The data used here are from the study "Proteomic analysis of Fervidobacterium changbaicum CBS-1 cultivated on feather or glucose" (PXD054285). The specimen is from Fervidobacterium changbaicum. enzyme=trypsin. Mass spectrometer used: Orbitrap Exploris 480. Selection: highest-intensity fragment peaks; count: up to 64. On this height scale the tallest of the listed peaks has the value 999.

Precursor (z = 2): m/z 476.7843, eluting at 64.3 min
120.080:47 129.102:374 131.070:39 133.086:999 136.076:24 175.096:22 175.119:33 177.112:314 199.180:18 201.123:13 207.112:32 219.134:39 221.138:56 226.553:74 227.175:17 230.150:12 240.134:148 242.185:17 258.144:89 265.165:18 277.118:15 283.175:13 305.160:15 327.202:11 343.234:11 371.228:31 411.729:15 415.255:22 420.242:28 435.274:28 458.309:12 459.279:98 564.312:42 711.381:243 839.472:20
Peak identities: 175.119 [y1] | 435.274 [y3] | 564.312 [y4] | 711.381 [y5] | 839.472 [y6] | 420.242 [y6++] | 242.185 [b2] | 305.160 [y2-NH3] | 411.729 [y6-NH3++] | 120.080 [Imm-F]
Assignment: LKFELFR (99%)
Modified residues: none | Elemental formula: C47H73N11O10 | Error: -0.1 ppm | Share of listed intensity explained: 16% | Bond coverage: 5 of 6 | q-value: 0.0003 | Protein: Transglutaminase domain-containing protein (CBS1_07570, A0ABX5QUS8) | Residues: 44-50 | Organism: Fervidobacterium changbaicum | Neutral mass: 951.554 Da